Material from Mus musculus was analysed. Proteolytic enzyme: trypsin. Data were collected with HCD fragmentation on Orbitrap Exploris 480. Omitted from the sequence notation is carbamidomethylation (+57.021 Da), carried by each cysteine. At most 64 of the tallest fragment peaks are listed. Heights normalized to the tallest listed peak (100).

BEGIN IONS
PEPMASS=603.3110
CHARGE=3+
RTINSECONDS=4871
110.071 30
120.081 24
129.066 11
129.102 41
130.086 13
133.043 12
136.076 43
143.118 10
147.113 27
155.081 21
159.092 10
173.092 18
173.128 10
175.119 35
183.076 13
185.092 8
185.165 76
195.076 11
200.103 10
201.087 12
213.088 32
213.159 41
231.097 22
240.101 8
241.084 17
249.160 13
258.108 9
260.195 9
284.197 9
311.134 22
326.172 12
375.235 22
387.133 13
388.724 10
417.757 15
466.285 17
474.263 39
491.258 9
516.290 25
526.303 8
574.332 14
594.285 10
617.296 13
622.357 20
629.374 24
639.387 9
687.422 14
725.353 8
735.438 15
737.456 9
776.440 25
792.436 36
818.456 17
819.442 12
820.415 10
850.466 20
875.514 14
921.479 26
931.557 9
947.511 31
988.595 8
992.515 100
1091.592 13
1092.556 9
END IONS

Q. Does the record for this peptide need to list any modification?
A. No, nothing to report.

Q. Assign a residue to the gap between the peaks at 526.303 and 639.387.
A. Taking the difference yields 113.084, in agreement with leucine or isoleucine (L/I), residue mass 113.084.

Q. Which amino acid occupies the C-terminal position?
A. That is lysine (K).

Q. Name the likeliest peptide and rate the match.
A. EAQEQAYLVHIEHLK [90%]

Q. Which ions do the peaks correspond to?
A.
- 136.076: imm Y
- 129.102: y(1)-18
- 110.071: imm H
- 147.113: y(1)
- 776.440: y(6)
- 311.134: b(3)-18
- 622.357: y(5)-17
- 173.092: a(2)
- 875.514: y(7)
- 130.086: y(1)-17
- 183.076: b(2)-18
- 201.087: b(2)
- 388.724: y(6)^2
- 639.387: y(5)
- 260.195: y(2)
- 988.595: y(8)
- 526.303: y(4)

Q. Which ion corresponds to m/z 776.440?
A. The ion y(6) accounts for m/z 776.440: the last 6 residues (HIEHLK), charge 1+.